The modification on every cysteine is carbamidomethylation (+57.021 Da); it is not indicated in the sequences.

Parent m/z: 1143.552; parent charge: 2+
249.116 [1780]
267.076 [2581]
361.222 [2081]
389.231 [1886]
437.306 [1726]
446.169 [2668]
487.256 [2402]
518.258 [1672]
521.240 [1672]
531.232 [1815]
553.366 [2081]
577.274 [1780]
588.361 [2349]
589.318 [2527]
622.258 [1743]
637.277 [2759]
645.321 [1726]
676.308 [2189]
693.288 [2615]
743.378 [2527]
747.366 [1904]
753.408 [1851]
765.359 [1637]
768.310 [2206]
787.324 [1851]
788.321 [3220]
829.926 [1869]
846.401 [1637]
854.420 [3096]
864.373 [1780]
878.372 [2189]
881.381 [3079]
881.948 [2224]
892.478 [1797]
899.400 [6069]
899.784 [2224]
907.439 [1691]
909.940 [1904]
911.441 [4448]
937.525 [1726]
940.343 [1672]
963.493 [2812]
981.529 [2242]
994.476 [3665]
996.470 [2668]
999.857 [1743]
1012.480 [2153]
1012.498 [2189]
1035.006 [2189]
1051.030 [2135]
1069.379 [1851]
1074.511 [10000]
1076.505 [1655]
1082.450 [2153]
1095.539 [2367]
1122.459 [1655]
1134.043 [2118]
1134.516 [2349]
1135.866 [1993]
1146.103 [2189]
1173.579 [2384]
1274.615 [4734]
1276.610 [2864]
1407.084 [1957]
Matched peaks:
* 1074.51 = y9
* 899.40 = b8
* 1274.62 = y11
* 911.44 = y8
* 994.48 = b9-H2O
* 854.42 = y7
* 881.38 = b8-H2O
* 637.28 = b6-H2O
* 1173.58 = y10
* 1095.54 = b10-H2O
* 881.95 = y15^2
* 768.31 = b7-H2O
* 1012.48 = b9
* 361.22 = y3
Plausible peptides: {"TFSTSMMLLTVYGGYLCSVR": "90%"}
Formula: C101H160N24O30S3 | Intensity explained: 33% | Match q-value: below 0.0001 | From protein: Cytochrome c oxidase assembly protein COX14 (COX14, Q96I36) | Precursor neutral mass: 2285.089 Da | Residues the ladder does not order: T1-S5, M6-L8, G14-C17, S18-R20

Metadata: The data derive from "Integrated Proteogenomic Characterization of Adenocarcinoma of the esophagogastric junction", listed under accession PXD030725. Sample origin: Homo sapiens. Experimental condition: material: esophagogastric junction tissue. The sample was digested using trypsin. Data acquired on autoflex.